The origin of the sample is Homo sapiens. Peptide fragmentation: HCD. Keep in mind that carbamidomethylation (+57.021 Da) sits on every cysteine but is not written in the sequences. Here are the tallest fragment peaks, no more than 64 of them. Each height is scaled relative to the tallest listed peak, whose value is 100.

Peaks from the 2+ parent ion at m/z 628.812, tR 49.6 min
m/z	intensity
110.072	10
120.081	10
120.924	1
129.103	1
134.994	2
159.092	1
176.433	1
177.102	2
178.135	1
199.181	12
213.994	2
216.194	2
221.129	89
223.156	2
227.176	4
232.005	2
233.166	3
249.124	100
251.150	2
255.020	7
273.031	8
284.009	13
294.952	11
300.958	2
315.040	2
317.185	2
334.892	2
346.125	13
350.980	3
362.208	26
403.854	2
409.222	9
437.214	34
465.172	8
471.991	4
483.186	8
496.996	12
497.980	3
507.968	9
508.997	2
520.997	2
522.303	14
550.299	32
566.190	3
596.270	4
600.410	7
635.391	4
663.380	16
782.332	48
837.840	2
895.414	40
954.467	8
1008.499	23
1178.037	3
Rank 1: TFIIGELHPDD (99%)
Modifications: none
Elemental formula: C57H85N13O19
Calculated mass: 1255.6085 Da
Matched intensity: 69%
Species: Homo sapiens
Stretches of unproven order: T1-F2, G5-E6, P9-D11
Fragment matches:
immonium H	110.072
immonium F	120.081
II-CO internal	199.181
a2	221.129
LH-CO internal	223.156
II internal	227.176
b2	249.124
LH internal	251.150
y3	346.125
b3	362.208
GELH internal	437.214
y4-H2O	465.172
y4	483.186
y5	596.270
y7	782.332
y8	895.414
y9	1008.499